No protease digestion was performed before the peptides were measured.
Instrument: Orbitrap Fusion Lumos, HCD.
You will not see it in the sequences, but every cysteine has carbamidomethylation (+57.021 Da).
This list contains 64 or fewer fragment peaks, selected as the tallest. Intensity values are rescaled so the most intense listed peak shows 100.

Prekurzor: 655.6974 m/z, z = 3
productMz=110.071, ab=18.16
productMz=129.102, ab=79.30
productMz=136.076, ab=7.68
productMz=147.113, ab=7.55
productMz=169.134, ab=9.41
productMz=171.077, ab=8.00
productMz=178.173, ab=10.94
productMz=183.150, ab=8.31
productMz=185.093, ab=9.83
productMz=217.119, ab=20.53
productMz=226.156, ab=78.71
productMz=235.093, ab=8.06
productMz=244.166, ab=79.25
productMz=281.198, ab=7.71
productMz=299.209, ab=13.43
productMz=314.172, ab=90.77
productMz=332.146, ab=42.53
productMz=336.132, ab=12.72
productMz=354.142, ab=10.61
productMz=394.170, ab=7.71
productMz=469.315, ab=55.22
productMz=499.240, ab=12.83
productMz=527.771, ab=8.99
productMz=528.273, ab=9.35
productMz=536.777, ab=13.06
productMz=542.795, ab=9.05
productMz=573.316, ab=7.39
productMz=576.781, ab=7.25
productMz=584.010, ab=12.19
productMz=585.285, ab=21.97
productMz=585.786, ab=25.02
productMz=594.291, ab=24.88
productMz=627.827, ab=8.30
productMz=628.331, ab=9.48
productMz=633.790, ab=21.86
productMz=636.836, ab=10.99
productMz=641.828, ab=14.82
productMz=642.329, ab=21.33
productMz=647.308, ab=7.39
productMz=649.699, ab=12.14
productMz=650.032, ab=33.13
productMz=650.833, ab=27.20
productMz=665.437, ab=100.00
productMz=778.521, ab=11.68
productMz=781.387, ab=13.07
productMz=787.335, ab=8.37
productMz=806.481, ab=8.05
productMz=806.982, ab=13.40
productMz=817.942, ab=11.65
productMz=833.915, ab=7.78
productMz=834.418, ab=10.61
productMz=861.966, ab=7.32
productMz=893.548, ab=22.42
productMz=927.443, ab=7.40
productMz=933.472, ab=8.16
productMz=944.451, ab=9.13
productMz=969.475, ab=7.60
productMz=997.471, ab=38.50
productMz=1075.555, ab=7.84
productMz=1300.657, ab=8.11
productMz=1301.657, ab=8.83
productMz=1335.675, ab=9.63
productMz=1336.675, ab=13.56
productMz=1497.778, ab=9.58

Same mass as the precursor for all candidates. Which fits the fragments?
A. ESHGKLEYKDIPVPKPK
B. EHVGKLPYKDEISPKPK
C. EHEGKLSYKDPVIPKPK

ESHGKLEYKDIPVPKPK, option A. The number of matched b and y ions is 14 for A, 3 for B and 9 for C.

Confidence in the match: confident, 99%
Ions assigned: 665.437 [y6] | 129.102 [y1-H2O] | 244.166 [y2] | 226.156 [y2-H2O] | 469.315 [y4] | 650.032 [precursor-NH3+++] | 650.833 [b11++] | 585.786 [b10-H2O++ 13C] | 594.291 [b10++] | 893.548 [y8] | 585.285 [b10-H2O++] | 642.329 [b11-H2O++ 13C] | 110.071 [imm(H)] | 641.828 [b11-H2O++] | 299.209 [int GKL] | 806.982 [y14++ 13C] | 781.387 [b7] | 536.777 [b9++] | 336.132 [b3-H2O] | 649.699 [precursor-H2O+++] | 778.521 [y7] | 354.142 [b3] | 528.273 [b9-H2O++ 13C] | 944.451 [b8] | 527.771 [b9-H2O++] | 1301.657 [b11 13C] | 1300.657 [b11] | 806.481 [y14++] | 136.076 [imm(Y)] | 147.113 [y1]